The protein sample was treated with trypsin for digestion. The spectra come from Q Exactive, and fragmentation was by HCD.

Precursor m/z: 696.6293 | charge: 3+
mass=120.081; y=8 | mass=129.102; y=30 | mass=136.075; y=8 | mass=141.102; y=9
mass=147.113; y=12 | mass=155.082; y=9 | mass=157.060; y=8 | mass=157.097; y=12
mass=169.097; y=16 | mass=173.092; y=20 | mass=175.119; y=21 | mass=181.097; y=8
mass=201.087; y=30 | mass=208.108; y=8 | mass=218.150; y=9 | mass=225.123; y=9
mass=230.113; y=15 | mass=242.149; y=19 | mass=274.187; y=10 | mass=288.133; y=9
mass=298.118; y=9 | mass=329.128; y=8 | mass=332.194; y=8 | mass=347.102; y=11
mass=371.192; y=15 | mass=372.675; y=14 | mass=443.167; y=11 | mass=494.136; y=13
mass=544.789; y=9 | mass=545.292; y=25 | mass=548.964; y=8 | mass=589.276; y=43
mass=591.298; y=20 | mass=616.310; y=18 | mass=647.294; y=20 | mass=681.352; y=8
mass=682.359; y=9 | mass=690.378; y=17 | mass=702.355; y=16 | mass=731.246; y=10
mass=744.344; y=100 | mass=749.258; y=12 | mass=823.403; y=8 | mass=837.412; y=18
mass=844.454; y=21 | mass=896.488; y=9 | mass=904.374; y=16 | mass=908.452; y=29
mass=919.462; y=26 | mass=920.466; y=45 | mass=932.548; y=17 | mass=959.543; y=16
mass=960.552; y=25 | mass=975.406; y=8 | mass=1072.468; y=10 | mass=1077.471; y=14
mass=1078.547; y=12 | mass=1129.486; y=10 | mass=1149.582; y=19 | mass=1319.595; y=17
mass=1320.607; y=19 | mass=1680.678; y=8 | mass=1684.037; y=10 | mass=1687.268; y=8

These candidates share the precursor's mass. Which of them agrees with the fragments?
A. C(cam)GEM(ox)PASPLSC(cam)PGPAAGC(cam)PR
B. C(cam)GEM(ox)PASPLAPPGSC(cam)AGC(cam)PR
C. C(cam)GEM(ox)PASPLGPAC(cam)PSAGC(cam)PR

Candidate C.

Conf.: secure, 99%
Fragment annotation:
175.119 → y1
647.294 → y6
744.344 → y7
372.675 → y7++
904.374 → y8
975.406 → y9
1072.468 → y10
1129.486 → y11
347.102 → b3
494.136 → b4
749.258 → b7
731.246 → b7-H2O
329.128 → int. PAC(cam)